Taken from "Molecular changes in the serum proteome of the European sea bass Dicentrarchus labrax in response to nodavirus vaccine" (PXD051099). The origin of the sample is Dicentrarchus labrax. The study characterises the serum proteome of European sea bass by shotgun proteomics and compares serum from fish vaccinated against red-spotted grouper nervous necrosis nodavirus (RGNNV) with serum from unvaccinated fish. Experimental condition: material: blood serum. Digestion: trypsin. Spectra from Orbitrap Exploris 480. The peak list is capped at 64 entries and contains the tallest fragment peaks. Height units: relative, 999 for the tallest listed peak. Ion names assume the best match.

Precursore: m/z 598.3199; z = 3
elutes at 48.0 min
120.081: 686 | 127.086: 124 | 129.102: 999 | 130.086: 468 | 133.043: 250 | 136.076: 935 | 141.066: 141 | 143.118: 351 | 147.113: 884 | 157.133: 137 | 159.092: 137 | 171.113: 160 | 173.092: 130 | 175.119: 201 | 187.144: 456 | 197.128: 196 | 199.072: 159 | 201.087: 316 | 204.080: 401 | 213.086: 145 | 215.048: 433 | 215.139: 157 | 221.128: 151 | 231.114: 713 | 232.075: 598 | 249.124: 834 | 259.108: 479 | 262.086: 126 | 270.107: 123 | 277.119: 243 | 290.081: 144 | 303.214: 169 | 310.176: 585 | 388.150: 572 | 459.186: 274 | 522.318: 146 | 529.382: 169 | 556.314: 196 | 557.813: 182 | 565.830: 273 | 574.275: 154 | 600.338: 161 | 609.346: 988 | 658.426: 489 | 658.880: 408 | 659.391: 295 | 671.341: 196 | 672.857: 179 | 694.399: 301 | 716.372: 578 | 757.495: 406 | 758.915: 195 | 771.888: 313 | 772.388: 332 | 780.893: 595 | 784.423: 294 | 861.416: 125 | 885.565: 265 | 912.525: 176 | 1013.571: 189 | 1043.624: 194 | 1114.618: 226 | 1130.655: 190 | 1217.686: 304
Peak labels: 120.081 [imm. F] | 129.102 [y1-H2O] | 130.086 [y1-NH3] | 143.118 [AV-CO internal] | 147.113 [y1] | 171.113 [AV internal] | 173.092 [EA-CO internal] | 201.087 [EA internal] | 249.124 [a2] | 259.108 [b2-H2O] | 277.119 [b2] | 303.214 [y2] | 388.150 [b3-H2O] | 459.186 [b4-H2O] | 522.318 [y9++] | 529.382 [y4] | 565.830 [y10++] | 600.338 [y11-H2O++] | 609.346 [y11++] | 658.426 [y5] | 658.880 [y12++] | 694.399 [y13++] | 757.495 [y6] | 758.915 [y14++] | 1043.624 [y9] | 1130.655 [y10] | 1217.686 [y11]
Proposed sequence: EFEAVSSGTQVEIIRK
Probability correct: 0.99
PTMs: none
Neutral mass: 1791.938 Da
Order not shown by the fragments: E1-F2, G8-Q10